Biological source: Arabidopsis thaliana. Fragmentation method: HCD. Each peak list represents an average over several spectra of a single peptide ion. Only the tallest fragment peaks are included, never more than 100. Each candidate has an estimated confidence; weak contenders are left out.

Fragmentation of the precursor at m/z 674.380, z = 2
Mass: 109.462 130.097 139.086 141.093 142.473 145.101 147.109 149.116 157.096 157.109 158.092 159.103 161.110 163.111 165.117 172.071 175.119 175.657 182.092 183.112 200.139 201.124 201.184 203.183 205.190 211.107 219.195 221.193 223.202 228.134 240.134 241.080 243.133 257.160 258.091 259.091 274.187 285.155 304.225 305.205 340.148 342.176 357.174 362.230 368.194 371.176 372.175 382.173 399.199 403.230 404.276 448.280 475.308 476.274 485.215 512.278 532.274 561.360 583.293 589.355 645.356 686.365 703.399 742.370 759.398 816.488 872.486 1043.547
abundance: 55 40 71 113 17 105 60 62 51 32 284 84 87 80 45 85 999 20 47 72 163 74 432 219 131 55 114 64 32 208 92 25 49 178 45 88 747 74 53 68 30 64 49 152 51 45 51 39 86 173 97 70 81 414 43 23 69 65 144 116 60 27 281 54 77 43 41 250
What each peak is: 175.119 is y1 +R | 274.187 is y2 +V | 403.230 is y3 +E | 532.274 is y4 +E | 645.356 is y5 +I | 759.398 is y6 +N | 872.486 is y7 +I | 362.230 is b1 +(itraq8)-G | 476.274 is b2 +N | 589.355 is b3 +I | 703.399 is b4 +N | 816.488 is b5 +I | 157.109 is y1-H2O | 158.092 is y1-NH3 | 257.160 is y2-NH3 | 742.370 is y6-NH3 | 686.365 is b4-NH3 | 448.280 is a2 | 561.360 is a3 | 200.139 is int. NI-CO | 228.134 is int. NI | 241.080 is int. EE-H2O | 243.133 is int. IE | 259.091 is int. EE | 342.176 is int. NIN | 357.174 is int. NIE | 372.175 is int. IEE
Hits:
* (itraq8)-GNINIEEVR - 0.99
Molecular formula: C50[13C]7H98N17[15N]O19
Theoretical neutral mass: 1346.7461 Da
Protein: Glycine dehydrogenase (decarboxylating) 1, mitochondrial (GLDP1, Q94B78)
Protein's organism: Arabidopsis thaliana
Order not fixed by the main ion series: none